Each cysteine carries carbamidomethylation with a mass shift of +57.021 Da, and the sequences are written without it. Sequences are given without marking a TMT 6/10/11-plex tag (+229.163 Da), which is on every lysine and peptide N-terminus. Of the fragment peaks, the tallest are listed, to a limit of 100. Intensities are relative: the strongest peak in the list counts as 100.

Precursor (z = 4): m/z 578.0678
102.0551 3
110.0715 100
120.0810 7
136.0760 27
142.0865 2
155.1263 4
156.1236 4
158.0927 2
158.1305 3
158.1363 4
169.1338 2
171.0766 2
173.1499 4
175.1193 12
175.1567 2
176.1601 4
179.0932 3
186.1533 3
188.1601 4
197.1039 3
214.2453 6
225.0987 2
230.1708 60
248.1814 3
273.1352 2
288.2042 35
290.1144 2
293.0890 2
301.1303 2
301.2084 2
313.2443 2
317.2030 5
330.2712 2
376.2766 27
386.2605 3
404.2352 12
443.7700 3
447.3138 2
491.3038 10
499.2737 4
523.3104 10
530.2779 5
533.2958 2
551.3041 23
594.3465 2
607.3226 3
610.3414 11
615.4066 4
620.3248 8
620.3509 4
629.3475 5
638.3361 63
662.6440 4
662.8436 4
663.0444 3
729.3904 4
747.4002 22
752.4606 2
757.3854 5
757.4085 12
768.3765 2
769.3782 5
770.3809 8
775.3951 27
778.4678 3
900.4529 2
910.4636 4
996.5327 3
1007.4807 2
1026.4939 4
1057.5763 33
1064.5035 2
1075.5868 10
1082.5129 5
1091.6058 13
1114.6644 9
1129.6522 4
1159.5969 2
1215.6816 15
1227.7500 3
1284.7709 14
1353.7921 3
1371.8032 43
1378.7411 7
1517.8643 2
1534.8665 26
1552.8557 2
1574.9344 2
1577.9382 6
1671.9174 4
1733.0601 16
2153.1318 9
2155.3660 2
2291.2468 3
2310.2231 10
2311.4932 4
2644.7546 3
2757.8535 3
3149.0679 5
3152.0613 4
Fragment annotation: y1 +K = 376.28, y2 +D = 491.30, y3 +E = 620.35, y4 +H = 757.41, y5 +K = 1114.66, y6 +L = 1227.75, y7 +G = 1284.77, y8 +S = 1371.80, y9 +Y = 1534.87, y10 +H = 1671.92, b1 +S = 317.20, b2 +S = 404.24, b3 +F = 551.30, b4 +S = 638.34, b5 +H = 775.40, b8 +YSG = 1082.51, b10 +LK = 1552.86, y8-18 = 1353.79, b3-18 = 533.30, b4-18 = 620.32, b5-18 = 757.39, b7-18 = 1007.48, b8-18 = 1064.50, a3 = 523.31, a4 = 610.34, a5 = 747.40, int SH-28 = 197.10, int SH = 225.10, int HY-28 = 273.14, int HY = 301.13, int SGLK = 615.41, immonium E = 102.06, immonium H = 110.07, immonium F = 120.08, immonium Y = 136.08, intact tag = 230.17
Putative peptide: SSFSHYSGLKHEDK 99%
Modified residues: only the fixed ones
Molecular formula: C95[13C]12H164N23[15N]3O30
Calculated monoisotopic mass: 2308.2420 Da
Error: +0.0 ppm
Cleavages seen: 13 of 13
Protein: SERPINE1 mRNA-binding protein 1 (SERBP1, Q8NC51)
Location: 202-215
Taxon: Homo sapiens
Neutral mass: 2308.242 Da
Order not fixed by the main ion series: none

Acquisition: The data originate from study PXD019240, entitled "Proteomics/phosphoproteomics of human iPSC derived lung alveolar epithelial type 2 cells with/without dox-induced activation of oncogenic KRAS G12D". This sample is of Homo sapiens origin. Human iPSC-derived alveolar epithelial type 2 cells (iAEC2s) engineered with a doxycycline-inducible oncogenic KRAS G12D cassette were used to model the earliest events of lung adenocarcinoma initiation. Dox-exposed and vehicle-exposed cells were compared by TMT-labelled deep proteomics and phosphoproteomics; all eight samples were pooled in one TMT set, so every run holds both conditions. The sample: strain: iPSC line with NKX2-1 GFP and SFTPC tdTomato reporters; material: iPSC-derived alveolar epithelial type 2 cells; genotype: doxycycline-inducible KRAS G12D in AAVS1; extract: whole proteome; tmt mix: doxycycline vs vehicle. Proteins were digested with trypsin. The mass spectrometer was Q Exactive HF-X. Charge deconvolution was applied to those fragments whose charge was readable.